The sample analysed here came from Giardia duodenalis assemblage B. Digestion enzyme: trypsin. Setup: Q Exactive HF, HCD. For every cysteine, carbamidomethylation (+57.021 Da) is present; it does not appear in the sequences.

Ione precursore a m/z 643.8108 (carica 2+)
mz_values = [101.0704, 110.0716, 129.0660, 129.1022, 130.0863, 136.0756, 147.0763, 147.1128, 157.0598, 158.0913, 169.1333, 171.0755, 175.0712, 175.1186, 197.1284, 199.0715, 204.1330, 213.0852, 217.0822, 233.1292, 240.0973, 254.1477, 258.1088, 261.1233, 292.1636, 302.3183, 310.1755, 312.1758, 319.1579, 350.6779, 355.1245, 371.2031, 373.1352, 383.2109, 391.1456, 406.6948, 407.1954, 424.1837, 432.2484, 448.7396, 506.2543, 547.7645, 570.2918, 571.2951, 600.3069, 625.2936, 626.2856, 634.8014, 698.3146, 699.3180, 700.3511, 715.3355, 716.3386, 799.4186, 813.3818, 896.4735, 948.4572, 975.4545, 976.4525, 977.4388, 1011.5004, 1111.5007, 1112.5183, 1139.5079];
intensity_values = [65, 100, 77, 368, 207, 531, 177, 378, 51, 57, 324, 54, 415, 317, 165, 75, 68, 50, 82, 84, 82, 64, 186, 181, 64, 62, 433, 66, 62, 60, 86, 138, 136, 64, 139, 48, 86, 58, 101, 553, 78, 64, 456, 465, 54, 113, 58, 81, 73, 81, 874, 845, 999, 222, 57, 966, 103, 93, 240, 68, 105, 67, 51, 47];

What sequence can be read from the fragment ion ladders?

Precursor m/z 643.8108, charge 2+, neutral mass 1285.607 Da.

y series, reading in from the C-terminus, initial value water plus a proton (19.018):
y1 175.1186: +156.1008 = R
y2 312.1758: +137.0572 = H
y3 383.2109: +71.0351 = A
y? 700.3511: +317.1402 = a gap, not read here
y? 799.4186: +99.0675 = V
y? 896.4735: +97.0549 = P
y? 1011.5004: +115.0269 = D
Last y ion to whole peptide (MH+): 275.11 = possibly F + Q, or K + M(+15.99), or M(+15.99) + Q

Take a proton (1.007) as the start and read the b series from the N-terminus:
b2 175.0712: +174.0639 = possibly S + S
b4 391.1456: +216.0744 = possibly D + T, or E + S

Across the two ladders, b 175.0712 to the complement of y 1011.5004: 101.05 = T

Reading, N- to C-terminus: {174.0639}TDPV{317.1402}AHR (unresolved stretches are given as masses).

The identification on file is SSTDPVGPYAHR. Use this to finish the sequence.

The gap of 174.0639 is SS, calculated 174.064.
The gap of 317.1402 is GPY, calculated 317.138.
Calculated mass 1285.605 Da; observed 1285.607 Da.

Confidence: firm, 99%
Fragment assignments: 175.1186: y1 | 312.1758: y2 | 383.2109: y3 | 700.3511: y6 | 350.6779: y6 2+ | 799.4186: y7 | 896.4735: y8 | 448.7396: y8 2+ | 1011.5004: y9 | 506.2543: y9 2+ | 175.0712: b2 | 391.1456: b4 | 158.0913: y1-NH3 | 157.0598: b2-H2O | 258.1088: b3-H2O | 373.1352: b4-H2O | 147.0763: a2 | 634.8014: parent-H2O 2+ | 169.1333: PV-CO internal | 197.1284: PV internal | 199.0715: TD-H2O internal | 213.0852: DP internal | 217.0822: TD internal | 233.1292: PY-CO internal | 254.1477: PVG internal | 261.1233: PY internal | 110.0716: immonium H | 136.0756: immonium Y
Probable second peptide in the scan: RVDAGTDPYYK (2+, m/z 642.81): 147.1128: y1 | 310.1755: y2 | 371.2031: b3 | 570.2918: y4 | 600.3069: b6 | 715.3355: b7 | 975.4545: b9